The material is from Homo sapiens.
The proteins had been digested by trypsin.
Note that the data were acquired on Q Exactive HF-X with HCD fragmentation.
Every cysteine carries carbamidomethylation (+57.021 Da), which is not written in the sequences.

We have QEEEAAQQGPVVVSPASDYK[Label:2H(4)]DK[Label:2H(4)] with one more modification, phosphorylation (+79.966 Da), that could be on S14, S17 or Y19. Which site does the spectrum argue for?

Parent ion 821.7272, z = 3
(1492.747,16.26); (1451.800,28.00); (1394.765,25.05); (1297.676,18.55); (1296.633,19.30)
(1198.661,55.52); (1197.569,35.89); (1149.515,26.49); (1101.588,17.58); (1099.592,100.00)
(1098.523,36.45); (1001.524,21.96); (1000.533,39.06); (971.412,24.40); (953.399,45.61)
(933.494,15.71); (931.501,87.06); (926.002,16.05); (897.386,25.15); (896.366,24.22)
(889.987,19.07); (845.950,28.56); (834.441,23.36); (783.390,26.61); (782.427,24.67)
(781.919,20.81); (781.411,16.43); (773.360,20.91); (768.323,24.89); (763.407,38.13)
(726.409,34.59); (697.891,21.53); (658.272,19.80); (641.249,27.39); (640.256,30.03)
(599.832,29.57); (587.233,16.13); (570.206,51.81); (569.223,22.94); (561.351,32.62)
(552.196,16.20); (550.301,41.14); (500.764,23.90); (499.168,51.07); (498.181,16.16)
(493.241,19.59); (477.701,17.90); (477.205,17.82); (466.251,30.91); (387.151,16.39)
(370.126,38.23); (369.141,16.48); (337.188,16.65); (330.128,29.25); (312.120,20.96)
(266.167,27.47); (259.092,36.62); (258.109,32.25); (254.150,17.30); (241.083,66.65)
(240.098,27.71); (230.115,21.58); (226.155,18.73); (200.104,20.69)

The ion evidence from y8²⁺ at 466.251, y6 at 763.407 and y8 at 931.501 matches a modified S14 and not a modification on S17. When tested against y4 at 561.351, y6 at 763.407 and y8 at 931.501, the placement at S14 holds and the placement at Y19 does not. Modified at S14: QEEEAAQQGPVVVS[Phospho]PASDYK[Label:2H(4)]DK[Label:2H(4)].

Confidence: 99%
Ions assigned:
1099.592 y10-H3PO4
931.501 y8
241.083 b2-NH3
1198.661 y11-H3PO4
570.206 b5-NH3
499.168 b4-NH3
953.399 b9-H2O
550.301 y10-H3PO4²⁺
1000.533 y9-H3PO4
370.126 b3-NH3
763.407 y6
259.092 int EE
1197.569 y10
726.409 y14-H3PO4²⁺
561.351 y4
258.109 b2
466.251 y8²⁺
640.256 b6-H2O
599.832 y11-H3PO4²⁺
330.128 int EEA
1451.800 y14-H3PO4
240.098 b2-H2O
266.167 y2
641.249 b6-NH3
1149.515 b11-H2O
1394.765 y13-H3PO4
768.323 b7-H2O
971.412 b9
896.366 b8-H2O
500.764 y9-H3PO4²⁺
834.441 y7
569.223 b5-H2O
230.115 a2
697.891 y13-H3PO4²⁺
312.120 int EEA-H2O
200.104 int AQ
658.272 b6
1296.633 y11
889.987 y17-H3PO4²⁺
254.150 int GPV
369.141 b3-H2O
387.151 b3
1492.747 y13
498.181 b4-H2O
587.233 b5